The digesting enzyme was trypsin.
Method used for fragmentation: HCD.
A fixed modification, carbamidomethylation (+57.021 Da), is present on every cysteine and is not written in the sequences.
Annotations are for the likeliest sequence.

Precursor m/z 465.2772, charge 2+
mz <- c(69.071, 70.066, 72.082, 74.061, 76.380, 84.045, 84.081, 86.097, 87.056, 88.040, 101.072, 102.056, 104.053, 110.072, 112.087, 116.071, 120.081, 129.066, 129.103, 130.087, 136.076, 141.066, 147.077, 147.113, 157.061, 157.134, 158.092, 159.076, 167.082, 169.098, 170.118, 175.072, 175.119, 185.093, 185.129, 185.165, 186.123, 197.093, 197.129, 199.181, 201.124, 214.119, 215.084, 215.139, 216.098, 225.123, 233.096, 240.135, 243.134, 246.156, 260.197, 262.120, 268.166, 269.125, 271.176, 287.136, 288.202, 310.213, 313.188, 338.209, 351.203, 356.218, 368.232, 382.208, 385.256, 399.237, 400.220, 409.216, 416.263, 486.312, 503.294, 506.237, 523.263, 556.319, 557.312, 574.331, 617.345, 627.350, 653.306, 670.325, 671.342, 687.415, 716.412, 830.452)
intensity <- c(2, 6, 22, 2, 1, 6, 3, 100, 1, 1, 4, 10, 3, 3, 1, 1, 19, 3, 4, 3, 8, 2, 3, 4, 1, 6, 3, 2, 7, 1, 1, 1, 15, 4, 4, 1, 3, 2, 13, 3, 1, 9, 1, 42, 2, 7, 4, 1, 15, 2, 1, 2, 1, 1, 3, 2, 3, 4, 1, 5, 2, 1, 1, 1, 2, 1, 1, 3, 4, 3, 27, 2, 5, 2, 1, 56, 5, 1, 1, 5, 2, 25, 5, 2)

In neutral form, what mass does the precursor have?
928.540 Da; that is (m/z − 1.00728) times 2.

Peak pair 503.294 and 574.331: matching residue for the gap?
The spacing of 71.037 matches alanine (A), whose residue mass is 71.037.

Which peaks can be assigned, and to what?
175.119  y1+
288.202  y2+
416.263  y3+
503.294  y4+
574.331  y5+
687.415  y6+
243.134  b2+
356.218  b3+
158.092  y1-NH3+
271.176  y2-NH3+
399.237  y3-NH3+
556.319  y5-H2O+
225.123  b2-H2O+
338.209  b3-H2O+
102.056  a1+
215.139  a2+
141.066  int. AS-H2O
157.134  int. IA-CO
159.076  int. AS
185.129  int. IA
216.098  int. SQ
269.125  int. ASQ-H2O
287.136  int. ASQ
400.220  int. IASQ
84.045  Imm-E-H2O
86.097  Imm-L/I
101.072  Imm-Q
112.087  Imm-R-NH3

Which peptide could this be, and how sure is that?
ELIASQLR (99%)

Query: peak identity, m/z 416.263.
The ion at m/z 416.263 is y3+, corresponding to the last 3 residues (QLR), charge 1+.

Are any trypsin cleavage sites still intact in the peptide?
None were missed.

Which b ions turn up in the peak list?
b2 and b3.

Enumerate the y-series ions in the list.
y1, y2, y3, y4, y5 and y6.